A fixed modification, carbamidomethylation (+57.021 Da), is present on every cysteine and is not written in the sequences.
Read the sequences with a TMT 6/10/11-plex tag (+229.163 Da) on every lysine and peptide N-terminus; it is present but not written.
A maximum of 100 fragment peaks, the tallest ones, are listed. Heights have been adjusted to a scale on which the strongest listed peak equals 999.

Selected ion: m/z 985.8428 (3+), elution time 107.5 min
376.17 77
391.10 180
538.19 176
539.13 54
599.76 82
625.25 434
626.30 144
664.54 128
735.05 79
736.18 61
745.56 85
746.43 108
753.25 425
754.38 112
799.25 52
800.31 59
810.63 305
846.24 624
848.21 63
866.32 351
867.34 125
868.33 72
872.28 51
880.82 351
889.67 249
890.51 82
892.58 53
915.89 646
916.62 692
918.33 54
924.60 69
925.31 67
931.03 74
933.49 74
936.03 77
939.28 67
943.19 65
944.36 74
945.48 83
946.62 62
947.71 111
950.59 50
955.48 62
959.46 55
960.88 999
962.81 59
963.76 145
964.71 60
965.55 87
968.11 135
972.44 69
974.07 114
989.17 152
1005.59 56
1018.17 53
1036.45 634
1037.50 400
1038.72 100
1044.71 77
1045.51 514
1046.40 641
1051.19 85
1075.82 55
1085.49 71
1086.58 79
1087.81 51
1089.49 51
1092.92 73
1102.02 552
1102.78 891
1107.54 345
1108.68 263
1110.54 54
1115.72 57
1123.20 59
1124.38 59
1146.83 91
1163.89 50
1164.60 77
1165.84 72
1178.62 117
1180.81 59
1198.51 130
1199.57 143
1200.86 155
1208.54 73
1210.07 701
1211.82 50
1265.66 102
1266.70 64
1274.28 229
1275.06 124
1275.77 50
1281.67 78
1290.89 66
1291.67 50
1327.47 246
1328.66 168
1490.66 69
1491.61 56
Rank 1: LEGSEVQLLEYEASAAGLIQSFSER (prob. 99%)
Modifications: only the fixed ones | Error: -0.3 ppm | Bond coverage: 15 of 24 | Measured neutral mass: 2954.507 Da | Order taken from the database: L1-Q7, E10-Y11, S23-R25
Annotation: 391.10 [y_3]; 538.19 [y_4]; 625.25 [y_5]; 753.25 [y_6]; 866.32 [y_7]; 1036.45 [y_9]; 1107.54 [y_10]; 1178.62 [y_11]; 1265.66 [y_12]; 936.03 [y_17^2]; 972.44 [b_7]; 1085.49 [b_8]; 1198.51 [b_9]; 599.76 [b_9^2]; 1490.66 [b_11]; 810.63 [b_12^2]; 846.24 [b_13^2]; 889.67 [b_14^2]; 960.88 [b_16^2]; 989.17 [b_17^2]; 1045.51 [b_18^2]; 1102.02 [b_19^2]; 1210.07 [b_21^2]; 1089.49 [y_10-18]; 955.48 [b_7-17]; 915.89 [b_15-18^2]; 1274.28 [b_22-18^2]; 539.13 [y_4+i]; 626.30 [y_5+i]; 754.38 [y_6+i]; 867.34 [y_7+i]; 1037.50 [y_9+i]; 1108.68 [y_10+i]; 1266.70 [y_12+i]; 1491.61 [b_11+i]

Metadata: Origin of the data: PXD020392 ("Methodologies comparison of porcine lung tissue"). Species: Sus scrofa domesticus. Sample conditions: material: lung tissue; tmt mix: control and hydrogen sulfide inhalation lung samples; fraction: fraction 4. Proteolysis: trypsin. Instrument and fragmentation method: Orbitrap Fusion Lumos, CID. Fragment masses are of low resolution, good to about 0.5 m/z.